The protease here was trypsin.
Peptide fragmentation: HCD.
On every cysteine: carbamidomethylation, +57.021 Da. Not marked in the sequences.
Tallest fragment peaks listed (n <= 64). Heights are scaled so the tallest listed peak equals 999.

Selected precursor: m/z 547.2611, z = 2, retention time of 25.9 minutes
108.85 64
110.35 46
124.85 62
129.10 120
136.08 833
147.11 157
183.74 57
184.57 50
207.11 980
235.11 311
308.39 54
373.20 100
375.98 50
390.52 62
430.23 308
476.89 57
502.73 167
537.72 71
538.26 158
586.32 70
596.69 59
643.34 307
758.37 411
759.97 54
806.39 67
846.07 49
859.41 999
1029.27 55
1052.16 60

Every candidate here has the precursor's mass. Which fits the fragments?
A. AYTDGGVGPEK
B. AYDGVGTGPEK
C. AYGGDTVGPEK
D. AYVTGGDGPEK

(A)
The counts of b and y ions that match are 8 for A, 5 for B, 5 for C and 5 for D.

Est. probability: 0.99
Matched peaks: [(859.41, "y9"), (207.11, "a2"), (136.08, "imm(Y)"), (758.37, "y8"), (235.11, "b2"), (430.23, "y4"), (643.34, "y7"), (502.73, "y10-H2O++"), (538.26, "p-H2O++"), (147.11, "y1"), (129.10, "y1-H2O"), (373.20, "y3"), (586.32, "y6")]